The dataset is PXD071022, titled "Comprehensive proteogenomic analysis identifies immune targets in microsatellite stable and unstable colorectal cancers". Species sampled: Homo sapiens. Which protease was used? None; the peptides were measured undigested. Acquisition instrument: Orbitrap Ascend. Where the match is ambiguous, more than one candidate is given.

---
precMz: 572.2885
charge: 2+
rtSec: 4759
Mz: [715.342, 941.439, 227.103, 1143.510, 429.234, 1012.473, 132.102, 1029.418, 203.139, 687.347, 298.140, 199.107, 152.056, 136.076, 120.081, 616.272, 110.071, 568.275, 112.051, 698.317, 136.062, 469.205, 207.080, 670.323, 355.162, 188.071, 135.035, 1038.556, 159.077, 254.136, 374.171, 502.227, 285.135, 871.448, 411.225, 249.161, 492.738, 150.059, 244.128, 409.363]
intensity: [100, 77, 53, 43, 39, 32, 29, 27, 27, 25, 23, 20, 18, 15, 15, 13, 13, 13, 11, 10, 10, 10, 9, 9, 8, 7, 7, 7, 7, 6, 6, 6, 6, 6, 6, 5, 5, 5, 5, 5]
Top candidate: FPEQNVPEAL
Est. probability: 99%
PTMs: none; Theoretical neutral mass: 1142.5608 Da; Precursor mass error: +1.4 ppm; Share of listed intensity explained: 70%; Bond coverage: 6 of 9; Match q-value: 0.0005; Observed mass: 1142.562 Da
Peak identities:
b6: 715.342
b8: 941.439
int(PE): 227.103
y4: 429.234
b9: 1012.473
y1: 132.102
y2: 203.139
a6: 687.347
int(PEA): 298.140
int(PE-CO): 199.107
Imm-F: 120.081
b5: 616.272
int(PEQNV): 568.275
b6-NH3: 698.317
int(PEQN): 469.205
int(PEQ): 355.162
b3: 374.171
b4: 502.227
y4-H2O: 411.225